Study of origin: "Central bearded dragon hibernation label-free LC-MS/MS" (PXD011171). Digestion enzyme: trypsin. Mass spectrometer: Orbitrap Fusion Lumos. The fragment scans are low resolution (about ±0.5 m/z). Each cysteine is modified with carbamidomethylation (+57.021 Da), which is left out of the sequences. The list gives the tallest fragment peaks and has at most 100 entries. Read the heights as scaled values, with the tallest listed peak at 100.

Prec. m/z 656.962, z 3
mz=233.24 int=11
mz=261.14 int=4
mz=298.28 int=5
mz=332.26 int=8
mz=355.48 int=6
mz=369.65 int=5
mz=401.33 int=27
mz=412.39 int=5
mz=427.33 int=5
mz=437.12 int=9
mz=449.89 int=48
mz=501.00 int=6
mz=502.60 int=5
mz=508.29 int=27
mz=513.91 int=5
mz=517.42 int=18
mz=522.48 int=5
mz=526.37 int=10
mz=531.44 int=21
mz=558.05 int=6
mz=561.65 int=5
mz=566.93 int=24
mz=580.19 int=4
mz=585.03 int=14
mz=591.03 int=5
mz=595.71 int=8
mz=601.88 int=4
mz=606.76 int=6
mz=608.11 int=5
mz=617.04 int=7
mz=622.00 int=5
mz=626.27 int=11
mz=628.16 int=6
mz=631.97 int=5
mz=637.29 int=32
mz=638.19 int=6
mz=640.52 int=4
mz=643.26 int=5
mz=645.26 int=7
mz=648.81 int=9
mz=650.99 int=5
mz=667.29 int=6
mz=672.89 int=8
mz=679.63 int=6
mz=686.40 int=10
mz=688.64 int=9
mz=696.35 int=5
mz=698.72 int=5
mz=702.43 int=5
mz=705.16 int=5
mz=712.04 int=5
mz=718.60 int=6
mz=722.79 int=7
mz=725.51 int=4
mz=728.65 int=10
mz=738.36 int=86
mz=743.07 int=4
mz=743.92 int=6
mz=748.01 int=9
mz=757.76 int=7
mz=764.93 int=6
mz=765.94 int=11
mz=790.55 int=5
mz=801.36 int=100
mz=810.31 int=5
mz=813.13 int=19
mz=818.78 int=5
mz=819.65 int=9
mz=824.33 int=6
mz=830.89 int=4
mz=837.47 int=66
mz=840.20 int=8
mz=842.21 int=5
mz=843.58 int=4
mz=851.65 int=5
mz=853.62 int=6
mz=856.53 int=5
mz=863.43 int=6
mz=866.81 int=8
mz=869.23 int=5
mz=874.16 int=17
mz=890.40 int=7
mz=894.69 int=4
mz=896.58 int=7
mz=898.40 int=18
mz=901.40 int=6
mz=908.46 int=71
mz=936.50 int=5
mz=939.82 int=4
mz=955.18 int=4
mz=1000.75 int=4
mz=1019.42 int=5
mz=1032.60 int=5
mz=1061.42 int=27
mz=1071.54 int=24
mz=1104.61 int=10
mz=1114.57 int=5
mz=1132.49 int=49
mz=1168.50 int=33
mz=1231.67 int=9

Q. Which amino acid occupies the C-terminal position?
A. R (arginine).

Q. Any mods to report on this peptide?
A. Nope.

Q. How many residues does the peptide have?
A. It contains 17 residues.

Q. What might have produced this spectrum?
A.
- RPSANCDPYAVTEAMMR: firm, 99%

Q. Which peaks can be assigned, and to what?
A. 801.36 -> b7, 738.36 -> y6, 908.46 -> y8, 837.47 -> y7, 1132.49 -> b10, 449.89 -> b8(2+), 1168.50 -> y10, 637.29 -> y5, 1061.42 -> b9, 508.29 -> y4, 401.33 -> b7(2+), 566.93 -> b10(2+), 1071.54 -> y9, 531.44 -> b9(2+), 898.40 -> b8, 585.03 -> y10(2+), 686.40 -> b6, 526.37 -> b5, 1231.67 -> b11, 437.12 -> y3, 638.19 -> y5+i, 412.39 -> b4

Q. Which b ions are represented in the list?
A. b4, b5, b6, b7, b8, b9, b10 and b11.

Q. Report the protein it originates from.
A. Glutamine synthetase (LOC110087437, A0A6J0UVP6), residues 341 to 357.